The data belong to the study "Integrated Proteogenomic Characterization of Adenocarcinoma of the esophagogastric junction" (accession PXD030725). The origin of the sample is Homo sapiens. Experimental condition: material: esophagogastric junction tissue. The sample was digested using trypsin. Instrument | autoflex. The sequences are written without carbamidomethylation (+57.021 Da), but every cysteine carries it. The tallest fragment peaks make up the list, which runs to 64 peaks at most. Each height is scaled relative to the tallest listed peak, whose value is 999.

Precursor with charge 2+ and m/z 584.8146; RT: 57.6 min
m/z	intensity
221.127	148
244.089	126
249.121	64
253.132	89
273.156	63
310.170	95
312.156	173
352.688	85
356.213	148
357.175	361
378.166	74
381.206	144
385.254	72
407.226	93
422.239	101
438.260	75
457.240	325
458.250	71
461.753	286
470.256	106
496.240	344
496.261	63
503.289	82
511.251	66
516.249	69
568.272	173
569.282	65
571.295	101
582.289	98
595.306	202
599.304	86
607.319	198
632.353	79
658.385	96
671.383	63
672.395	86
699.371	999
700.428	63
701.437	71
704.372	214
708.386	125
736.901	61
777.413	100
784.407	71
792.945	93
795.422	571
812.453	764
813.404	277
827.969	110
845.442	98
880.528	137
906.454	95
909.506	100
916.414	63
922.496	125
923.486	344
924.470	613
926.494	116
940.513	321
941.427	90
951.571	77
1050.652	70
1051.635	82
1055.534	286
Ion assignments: [(310.170, "y2+ +YK"), (457.240, "y3+ +F"), (699.371, "y5+ +IE"), (812.453, "y6+ +L"), (940.513, "y7+ +Q"), (1055.534, "y8+ +D"), (357.175, "b3+ +LDQ"), (470.256, "b4+ +L"), (568.272, "y4-H2O+"), (795.422, "y6-NH3+"), (922.496, "y7-H2O+"), (923.486, "y7-NH3+"), (461.753, "y7-H2O++"), (244.089, "int DQ"), (356.213, "int LIE")]
Sequence: LDQLIEFYK
Confidence: 0.99
PTMs: none; Elemental formula: C56H85N11O16; Theoretical neutral mass: 1167.6176 Da; Precursor mass error: -2.5 ppm; Explained intensity: 47%; Backbone bonds with an ion: 6 of 8; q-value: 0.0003; From protein: Phosphatidylinositol 3,4,5-trisphosphate 5-phosphatase 1 (INPP5D, Q92835); Species: Homo sapiens; Measured neutral mass: 1167.615 Da; Order not fixed by the main ion series: I5-E6, Y8-K9